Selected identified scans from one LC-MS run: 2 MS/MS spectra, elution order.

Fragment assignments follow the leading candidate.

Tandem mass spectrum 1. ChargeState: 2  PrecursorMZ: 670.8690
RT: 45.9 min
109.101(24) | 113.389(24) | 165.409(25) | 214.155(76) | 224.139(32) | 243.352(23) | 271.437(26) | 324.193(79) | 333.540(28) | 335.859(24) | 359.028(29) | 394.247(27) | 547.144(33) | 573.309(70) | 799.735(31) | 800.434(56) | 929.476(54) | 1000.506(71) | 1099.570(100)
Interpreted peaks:
* 1099.570 = y9
* 324.193 = b3-NH3
* 214.155 = a2
* 1000.506 = y8
* 573.309 = y4
* 800.434 = y6
* 929.476 = y7
* 224.139 = b2-H2O
* 394.247 = b4-H2O
Candidates:
  QLVAEQVTYQR[Label:13C(6)] [99%]
Theoretical neutral mass: 1339.7191 Da | Share of listed intensity explained: 68% | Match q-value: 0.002 | Protein's organism: Homo sapiens | Precursor neutral mass: 1339.723 Da

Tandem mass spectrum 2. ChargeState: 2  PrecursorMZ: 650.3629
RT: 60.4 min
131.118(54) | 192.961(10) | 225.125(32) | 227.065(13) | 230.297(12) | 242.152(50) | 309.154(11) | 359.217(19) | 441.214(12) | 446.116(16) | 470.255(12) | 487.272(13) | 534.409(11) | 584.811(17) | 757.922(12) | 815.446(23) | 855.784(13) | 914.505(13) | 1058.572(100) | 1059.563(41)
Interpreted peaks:
* 1058.572 = y10
* 242.152 = b2
* 225.125 = b2-NH3
* 815.446 = y7
* 359.217 = y3
* 584.811 = y11-H2O²⁺
* 914.505 = y8
* 487.272 = y4
* 470.255 = y4-NH3
Candidates:
  LQSGVNTLQGFK[Label:13C(6)15N(2)] [90%]
Theoretical neutral mass: 1298.7074 Da | Share of listed intensity explained: 58% | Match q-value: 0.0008 | Protein's organism: Homo sapiens | Precursor neutral mass: 1298.711 Da

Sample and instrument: Biological source: Homo sapiens. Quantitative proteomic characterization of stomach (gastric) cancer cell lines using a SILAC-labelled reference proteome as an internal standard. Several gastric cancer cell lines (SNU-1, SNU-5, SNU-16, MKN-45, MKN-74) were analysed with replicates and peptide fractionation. Experimental condition: strain: MKN-74; material: cells; health: stomach cancer; fraction: fraction 7. The digesting enzyme was trypsin. Acquired on Q Exactive with HCD.